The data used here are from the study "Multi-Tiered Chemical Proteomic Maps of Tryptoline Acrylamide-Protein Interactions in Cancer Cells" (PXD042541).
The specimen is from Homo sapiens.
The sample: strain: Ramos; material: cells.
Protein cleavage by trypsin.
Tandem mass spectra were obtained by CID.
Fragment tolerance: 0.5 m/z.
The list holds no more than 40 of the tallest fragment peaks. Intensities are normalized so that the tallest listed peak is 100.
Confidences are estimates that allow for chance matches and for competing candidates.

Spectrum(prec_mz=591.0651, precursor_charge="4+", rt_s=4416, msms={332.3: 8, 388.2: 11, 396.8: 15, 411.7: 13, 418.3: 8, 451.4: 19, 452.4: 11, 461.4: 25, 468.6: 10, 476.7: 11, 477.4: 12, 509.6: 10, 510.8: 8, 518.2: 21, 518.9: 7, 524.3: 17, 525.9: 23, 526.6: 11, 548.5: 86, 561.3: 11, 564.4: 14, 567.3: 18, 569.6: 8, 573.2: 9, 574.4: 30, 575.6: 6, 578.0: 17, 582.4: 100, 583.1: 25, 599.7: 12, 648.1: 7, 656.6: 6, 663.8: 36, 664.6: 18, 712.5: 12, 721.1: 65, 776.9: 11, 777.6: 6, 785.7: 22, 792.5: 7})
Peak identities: y1 = 451.4, y5 2+ = 468.6, y7 2+ = 582.4, y8 2+ = 663.8, y9 2+ = 721.1, y10 2+ = 785.7, y10 3+ = 524.3, y11 3+ = 567.3, b2 = 548.5, b3 2+ = 332.3, b4 = 792.5, b4 2+ = 396.8, b5 2+ = 461.4, b8 2+ = 656.6
ID: K[+304.2071]DDEENYLDLFSHK[+304.2071] (confidence 0.95)
Modifications: a TMTpro tag on K1 and a TMTpro tag on K14
Chemical formula: C93[13C]14H163N21[15N]4O34
Calculated mass: 2360.2145 Da
Explained intensity: 57%
Organism: Homo sapiens
Precursor neutral mass: 2360.231 Da
Residues whose order the peaks leave open: K1-D2, L10-H13